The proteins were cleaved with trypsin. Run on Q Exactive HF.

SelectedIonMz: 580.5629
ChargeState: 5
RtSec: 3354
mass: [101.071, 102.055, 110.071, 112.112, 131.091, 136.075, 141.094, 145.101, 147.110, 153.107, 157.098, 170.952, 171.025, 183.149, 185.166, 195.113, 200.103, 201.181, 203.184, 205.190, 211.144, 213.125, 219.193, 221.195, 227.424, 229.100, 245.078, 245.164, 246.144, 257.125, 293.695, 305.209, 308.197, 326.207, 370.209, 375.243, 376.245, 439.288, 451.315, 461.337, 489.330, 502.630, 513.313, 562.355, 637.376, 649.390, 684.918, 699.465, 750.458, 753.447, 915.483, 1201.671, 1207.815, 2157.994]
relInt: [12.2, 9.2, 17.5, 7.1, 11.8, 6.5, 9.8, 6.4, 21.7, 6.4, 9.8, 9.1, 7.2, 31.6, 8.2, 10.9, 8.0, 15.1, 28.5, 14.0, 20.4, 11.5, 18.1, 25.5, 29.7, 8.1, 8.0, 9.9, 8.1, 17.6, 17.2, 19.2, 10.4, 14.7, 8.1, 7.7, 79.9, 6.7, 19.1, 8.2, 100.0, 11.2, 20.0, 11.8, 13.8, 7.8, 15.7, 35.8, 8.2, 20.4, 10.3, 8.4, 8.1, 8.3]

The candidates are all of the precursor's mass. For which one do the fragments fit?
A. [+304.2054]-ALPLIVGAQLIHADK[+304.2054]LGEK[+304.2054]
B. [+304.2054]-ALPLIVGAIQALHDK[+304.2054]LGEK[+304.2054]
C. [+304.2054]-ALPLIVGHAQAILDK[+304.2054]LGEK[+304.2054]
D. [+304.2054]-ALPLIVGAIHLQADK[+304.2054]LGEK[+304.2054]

(A)

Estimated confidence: 0.99
Assigned peaks:
101.07 immonium Q
102.06 immonium E
110.07 immonium H
305.21 tag ion
376.25 b1
451.32 y1
461.34 a2
489.33 b2
502.63 y8+++
637.38 y3
649.39 y6++
684.92 y7++
699.47 b4
750.46 y4
753.45 y8++